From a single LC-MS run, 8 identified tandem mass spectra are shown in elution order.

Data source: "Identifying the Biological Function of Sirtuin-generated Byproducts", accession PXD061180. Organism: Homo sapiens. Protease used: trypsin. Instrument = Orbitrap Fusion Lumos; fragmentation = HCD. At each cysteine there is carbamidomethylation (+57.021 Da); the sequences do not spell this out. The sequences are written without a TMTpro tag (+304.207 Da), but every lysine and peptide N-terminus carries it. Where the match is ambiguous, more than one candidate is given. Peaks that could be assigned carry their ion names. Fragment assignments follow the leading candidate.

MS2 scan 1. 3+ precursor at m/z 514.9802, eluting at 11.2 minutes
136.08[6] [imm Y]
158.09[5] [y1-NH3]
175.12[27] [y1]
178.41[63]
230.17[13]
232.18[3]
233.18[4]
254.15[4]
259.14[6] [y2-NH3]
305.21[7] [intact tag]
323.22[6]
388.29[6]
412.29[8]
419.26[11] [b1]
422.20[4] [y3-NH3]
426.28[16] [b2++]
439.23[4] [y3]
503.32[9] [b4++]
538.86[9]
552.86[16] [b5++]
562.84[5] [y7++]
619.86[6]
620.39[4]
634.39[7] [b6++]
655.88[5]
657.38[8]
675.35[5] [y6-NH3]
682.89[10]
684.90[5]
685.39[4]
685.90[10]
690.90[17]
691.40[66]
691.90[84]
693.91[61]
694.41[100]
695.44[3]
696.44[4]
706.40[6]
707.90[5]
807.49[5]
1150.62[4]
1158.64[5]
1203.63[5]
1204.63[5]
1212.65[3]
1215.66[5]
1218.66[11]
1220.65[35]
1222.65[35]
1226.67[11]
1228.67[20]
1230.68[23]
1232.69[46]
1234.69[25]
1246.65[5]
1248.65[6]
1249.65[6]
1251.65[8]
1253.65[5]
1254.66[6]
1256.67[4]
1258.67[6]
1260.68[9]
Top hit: NKPGVYTR - 90%

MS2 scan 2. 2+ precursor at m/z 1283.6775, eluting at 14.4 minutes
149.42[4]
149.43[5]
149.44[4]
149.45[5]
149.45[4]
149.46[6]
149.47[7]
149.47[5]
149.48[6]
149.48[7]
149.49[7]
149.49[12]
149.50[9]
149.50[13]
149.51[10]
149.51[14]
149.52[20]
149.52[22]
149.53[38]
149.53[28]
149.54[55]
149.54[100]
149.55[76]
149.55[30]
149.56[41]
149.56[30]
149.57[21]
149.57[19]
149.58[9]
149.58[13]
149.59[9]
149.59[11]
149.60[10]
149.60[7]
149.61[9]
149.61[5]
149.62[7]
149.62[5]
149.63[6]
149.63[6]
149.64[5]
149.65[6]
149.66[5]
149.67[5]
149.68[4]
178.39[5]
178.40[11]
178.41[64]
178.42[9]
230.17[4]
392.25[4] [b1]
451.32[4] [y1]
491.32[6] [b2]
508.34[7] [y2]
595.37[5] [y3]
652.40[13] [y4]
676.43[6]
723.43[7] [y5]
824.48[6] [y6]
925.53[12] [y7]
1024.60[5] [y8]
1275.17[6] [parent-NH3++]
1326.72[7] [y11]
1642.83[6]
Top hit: SVSSQSSSSVSSQVTTAGSGK - 90%

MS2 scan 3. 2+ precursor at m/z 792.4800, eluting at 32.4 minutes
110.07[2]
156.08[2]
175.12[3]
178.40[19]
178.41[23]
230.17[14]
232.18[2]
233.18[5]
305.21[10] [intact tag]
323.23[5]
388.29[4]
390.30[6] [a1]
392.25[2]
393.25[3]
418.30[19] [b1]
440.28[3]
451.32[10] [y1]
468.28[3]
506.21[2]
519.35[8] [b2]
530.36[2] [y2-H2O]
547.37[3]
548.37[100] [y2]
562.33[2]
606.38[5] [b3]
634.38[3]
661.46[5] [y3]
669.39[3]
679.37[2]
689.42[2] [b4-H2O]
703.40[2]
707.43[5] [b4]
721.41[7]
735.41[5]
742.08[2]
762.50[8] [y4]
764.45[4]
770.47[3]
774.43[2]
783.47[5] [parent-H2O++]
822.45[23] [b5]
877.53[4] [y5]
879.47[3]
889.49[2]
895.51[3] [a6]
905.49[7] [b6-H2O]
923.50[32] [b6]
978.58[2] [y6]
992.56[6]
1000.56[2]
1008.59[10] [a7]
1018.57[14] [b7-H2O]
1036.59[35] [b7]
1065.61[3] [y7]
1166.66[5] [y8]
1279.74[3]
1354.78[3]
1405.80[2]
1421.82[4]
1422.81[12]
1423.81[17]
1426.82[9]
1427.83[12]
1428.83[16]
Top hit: LTSTDTIPK - 99%

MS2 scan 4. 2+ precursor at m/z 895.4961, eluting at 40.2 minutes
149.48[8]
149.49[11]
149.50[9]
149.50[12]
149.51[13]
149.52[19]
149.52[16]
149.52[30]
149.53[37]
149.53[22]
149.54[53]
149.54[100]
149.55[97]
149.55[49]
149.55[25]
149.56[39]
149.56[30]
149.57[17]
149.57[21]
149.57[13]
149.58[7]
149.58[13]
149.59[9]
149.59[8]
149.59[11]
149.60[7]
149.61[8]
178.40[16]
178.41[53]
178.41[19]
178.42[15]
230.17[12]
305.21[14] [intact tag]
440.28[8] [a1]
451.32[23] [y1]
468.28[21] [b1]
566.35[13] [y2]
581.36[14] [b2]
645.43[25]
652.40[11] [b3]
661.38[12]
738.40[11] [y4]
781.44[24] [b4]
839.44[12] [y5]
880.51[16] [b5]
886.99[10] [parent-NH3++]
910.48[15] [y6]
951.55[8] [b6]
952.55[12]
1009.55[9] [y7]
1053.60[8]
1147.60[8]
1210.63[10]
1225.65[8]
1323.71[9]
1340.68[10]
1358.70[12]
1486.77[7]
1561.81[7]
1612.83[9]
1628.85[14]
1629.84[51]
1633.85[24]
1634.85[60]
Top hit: YLAEVATGDDK - 99%

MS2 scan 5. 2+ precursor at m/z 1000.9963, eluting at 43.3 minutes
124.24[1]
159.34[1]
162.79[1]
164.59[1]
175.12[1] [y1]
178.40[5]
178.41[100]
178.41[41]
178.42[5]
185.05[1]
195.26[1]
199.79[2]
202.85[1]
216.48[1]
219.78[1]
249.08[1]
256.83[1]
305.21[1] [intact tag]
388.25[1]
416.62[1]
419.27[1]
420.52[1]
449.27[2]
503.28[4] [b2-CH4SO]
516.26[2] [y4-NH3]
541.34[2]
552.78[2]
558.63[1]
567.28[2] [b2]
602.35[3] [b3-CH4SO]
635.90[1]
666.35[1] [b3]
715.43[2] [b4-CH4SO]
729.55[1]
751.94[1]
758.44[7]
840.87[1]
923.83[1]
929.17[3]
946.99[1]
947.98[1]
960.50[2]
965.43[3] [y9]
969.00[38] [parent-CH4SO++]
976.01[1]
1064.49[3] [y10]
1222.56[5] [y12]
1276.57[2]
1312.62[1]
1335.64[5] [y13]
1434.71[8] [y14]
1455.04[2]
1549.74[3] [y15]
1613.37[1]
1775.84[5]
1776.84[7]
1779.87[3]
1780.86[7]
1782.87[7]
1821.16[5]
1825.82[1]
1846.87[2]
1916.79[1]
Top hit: M[Oxidation]DVLGTVGSCGAPNFR - 90%

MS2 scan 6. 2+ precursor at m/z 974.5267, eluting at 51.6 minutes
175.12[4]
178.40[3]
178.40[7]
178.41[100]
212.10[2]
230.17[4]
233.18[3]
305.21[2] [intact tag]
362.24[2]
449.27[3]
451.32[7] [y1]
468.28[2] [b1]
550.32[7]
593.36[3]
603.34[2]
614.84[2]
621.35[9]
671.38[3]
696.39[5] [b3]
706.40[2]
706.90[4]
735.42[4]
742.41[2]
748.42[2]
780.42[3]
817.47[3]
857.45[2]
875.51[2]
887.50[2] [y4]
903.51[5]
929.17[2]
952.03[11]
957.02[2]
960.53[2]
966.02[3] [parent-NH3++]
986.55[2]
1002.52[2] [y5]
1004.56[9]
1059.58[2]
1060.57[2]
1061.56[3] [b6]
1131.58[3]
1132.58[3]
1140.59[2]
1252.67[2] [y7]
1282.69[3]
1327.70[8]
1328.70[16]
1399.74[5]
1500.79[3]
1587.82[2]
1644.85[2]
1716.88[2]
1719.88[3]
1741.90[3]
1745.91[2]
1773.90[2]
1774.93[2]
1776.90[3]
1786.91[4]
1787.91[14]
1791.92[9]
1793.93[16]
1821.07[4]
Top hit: YLDLHDCYLK - 90%

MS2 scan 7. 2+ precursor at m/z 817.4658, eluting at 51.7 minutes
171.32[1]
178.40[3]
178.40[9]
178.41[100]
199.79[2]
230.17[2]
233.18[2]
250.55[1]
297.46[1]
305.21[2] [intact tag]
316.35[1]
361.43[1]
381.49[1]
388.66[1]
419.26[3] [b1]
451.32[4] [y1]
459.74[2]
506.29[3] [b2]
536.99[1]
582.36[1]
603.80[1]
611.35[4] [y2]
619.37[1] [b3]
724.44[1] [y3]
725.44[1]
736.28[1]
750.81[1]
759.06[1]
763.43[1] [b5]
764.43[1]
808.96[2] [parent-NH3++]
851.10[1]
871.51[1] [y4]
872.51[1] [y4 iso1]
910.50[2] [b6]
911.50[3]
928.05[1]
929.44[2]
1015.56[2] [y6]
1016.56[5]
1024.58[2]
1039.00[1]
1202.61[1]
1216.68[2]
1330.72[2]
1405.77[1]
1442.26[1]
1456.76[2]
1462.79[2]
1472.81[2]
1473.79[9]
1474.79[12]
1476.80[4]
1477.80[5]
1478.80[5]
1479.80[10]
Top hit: NSLGSFICK - 90%

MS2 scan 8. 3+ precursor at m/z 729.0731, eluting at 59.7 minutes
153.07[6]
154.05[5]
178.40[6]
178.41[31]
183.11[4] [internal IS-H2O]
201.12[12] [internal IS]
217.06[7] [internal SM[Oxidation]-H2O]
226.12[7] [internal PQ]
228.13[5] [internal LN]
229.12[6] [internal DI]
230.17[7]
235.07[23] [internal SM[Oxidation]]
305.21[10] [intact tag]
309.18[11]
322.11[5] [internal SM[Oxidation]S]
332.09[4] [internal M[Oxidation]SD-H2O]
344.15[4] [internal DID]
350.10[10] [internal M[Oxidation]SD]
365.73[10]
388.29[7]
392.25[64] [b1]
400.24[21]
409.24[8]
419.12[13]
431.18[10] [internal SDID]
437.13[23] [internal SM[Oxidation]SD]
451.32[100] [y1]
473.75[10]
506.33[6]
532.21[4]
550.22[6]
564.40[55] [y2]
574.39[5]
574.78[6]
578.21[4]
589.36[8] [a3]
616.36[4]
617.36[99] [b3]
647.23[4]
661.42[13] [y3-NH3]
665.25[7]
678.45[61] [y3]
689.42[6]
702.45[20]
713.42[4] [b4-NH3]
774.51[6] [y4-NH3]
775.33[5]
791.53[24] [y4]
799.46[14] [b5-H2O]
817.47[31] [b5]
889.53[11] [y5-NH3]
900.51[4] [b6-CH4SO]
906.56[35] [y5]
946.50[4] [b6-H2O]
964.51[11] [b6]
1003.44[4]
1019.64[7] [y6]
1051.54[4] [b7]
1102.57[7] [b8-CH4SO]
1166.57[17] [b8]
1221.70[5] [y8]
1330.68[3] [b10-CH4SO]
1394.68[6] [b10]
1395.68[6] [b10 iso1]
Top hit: SPQISM[Oxidation]SDIDLNLK - 99%